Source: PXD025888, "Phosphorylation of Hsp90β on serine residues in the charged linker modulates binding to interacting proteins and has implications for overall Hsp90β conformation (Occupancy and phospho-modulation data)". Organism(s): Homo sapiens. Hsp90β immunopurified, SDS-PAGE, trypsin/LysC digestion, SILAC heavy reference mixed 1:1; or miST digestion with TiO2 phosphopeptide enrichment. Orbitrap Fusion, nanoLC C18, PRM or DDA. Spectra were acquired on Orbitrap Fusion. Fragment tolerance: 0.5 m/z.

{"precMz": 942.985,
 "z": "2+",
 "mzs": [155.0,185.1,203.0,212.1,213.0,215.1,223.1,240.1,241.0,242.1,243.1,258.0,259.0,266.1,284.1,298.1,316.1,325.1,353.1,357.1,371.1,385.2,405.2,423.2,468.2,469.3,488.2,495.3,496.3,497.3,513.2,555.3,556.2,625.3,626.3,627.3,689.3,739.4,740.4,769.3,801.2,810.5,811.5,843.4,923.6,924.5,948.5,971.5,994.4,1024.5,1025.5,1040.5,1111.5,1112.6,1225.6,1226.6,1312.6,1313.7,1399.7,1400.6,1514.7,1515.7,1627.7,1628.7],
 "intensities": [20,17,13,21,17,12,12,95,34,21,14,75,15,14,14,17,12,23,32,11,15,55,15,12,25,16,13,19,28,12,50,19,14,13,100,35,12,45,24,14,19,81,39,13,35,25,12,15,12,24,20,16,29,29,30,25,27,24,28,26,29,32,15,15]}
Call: EQLDSSNSTIAILQTEK[Label:13C(6)15N(2)] 0.99
Chemical formula: C72[13C]6H133N19[15N]2O32; Calculated monoisotopic mass: 1883.9568 Da; Intensity explained: 71%; Bonds covered: 15 of 16; Neutral mass: 1883.955 Da; Residues the ladder does not order: E1-Q2
Peak identities:
y5: 626.3
b2-H2O: 240.1
y7: 810.5
b2: 258.0
y3: 385.2
y4: 513.2
y6: 739.4
y7 13C: 811.5
y5 13C: 627.3
y8: 923.6
y14 13C: 1515.7
b3-H2O: 353.1
y11: 1225.6
y10: 1111.5
y14: 1514.7
y13: 1399.7
y4-NH3: 496.3
y12: 1312.6
y13 13C: 1400.6
b4-H2O: 468.2
y8 13C: 924.5
y11 13C: 1226.6
y12 13C: 1313.7
y9: 1024.5
y6 13C: 740.4
y1: 155.0
y4-H2O: 495.3
b5-H2O: 555.3
b3: 371.1
y15: 1627.7
y15 13C: 1628.7
y2: 284.1
y2-H2O: 266.1
b8-H2O: 843.4
y4-NH3 13C: 497.3